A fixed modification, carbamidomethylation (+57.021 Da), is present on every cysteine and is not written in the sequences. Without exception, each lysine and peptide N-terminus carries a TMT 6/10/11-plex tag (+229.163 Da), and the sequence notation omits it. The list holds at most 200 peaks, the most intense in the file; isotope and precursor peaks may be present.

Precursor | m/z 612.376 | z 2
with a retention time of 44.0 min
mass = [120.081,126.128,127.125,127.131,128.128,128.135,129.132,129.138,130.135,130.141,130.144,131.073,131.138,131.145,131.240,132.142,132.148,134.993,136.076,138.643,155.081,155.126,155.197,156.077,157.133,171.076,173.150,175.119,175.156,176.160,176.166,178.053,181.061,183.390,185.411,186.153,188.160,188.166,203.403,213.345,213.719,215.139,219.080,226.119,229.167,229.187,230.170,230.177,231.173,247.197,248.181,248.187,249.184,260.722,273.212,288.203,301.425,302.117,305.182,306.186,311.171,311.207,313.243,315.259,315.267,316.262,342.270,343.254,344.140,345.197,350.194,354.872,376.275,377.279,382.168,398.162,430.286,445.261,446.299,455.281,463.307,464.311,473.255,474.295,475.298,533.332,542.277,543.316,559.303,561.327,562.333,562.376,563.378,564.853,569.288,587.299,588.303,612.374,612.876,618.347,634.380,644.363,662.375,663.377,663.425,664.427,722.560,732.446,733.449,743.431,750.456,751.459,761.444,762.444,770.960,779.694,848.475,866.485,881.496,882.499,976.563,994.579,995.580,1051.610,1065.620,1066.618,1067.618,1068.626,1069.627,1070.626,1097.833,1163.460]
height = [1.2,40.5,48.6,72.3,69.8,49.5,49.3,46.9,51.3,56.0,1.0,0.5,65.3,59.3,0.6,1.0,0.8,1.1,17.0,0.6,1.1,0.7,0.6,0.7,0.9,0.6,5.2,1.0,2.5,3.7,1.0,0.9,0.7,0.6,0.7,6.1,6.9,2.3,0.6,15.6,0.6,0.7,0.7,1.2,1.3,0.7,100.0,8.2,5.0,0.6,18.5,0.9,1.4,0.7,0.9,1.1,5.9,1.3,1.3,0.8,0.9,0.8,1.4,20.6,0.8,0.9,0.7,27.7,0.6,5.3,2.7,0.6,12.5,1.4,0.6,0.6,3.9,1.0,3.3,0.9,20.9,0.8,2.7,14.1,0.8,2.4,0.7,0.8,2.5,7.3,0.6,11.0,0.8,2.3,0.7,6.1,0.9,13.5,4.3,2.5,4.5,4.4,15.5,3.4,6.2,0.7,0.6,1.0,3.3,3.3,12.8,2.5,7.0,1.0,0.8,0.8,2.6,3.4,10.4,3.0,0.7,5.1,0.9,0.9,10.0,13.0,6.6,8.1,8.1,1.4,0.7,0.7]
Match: LMSTVSK
Match probability: 0.99
Other candidates: none found
Share of listed intensity explained: 81% | Backbone bonds with an ion: 6 of 6 | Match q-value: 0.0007 | Protein: RRP15-like protein (Rrp15, Q9CYX7) | Protein's organism: Mus musculus | Precursor neutral mass: 1222.737 Da
Fragment annotation:
| m/z | ion |
|---|---|
| 376.275 | y1 |
| 463.307 | y2 |
| 562.376 | y3 |
| 663.425 | y4 |
| 750.456 | y5 |
| 881.496 | y6 |
| 343.254 | b1 |
| 474.295 | b2 |
| 561.327 | b3 |
| 662.375 | b4 |
| 761.444 | b5 |
| 848.475 | b6 |
| 732.446 | y5-H2O |
| 543.316 | b3-H2O |
| 644.363 | b4-H2O |
| 743.431 | b5-H2O |
| 315.259 | a1 |
| 446.299 | a2 |
| 533.332 | a3 |
| 634.380 | a4 |
| 733.449 | a5 |
| 612.374 | precursor 2+ |
| 230.170 | whole tag |
| 126.128 | tag reporter |
| 127.125 | tag reporter |
| 127.131 | tag reporter |
| 128.128 | tag reporter |
| 128.135 | tag reporter |
| 129.132 | tag reporter |
| 129.138 | tag reporter |
| 130.135 | tag reporter |
| 130.141 | tag reporter |
| 130.144 | tag reporter |
| 131.138 | tag reporter |
| 131.145 | tag reporter |
| 132.142 | tag reporter iso1 |
| 132.148 | tag reporter iso1 |
| 231.173 | whole tag iso1 |
| 316.262 | a1 iso1 |
| 377.279 | y1 iso1 |
| 464.311 | y2 iso1 |
| 475.298 | b2 iso1 |
| 562.333 | b3 iso1 |
| 563.378 | y3 iso1 |
| 612.876 | precursor 2+ iso1 |
| 663.377 | b4 iso1 |
| 664.427 | y4 iso1 |
| 751.459 | y5 iso1 |
| 762.444 | b5 iso1 |
| 882.499 | y6 iso1 |

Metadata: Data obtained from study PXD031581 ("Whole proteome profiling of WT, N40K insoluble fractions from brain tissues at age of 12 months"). The biological material was derived from Mus musculus. Sample details: run type: fraction series; material: hippocampus; time: 12 months of age; extract: RIPA-insoluble fraction (8 M urea, 2% SDS); tmt mix: wild type and N40K transgenic; fraction: 30. The sample was digested using trypsin. Measured on Q Exactive HF (HCD).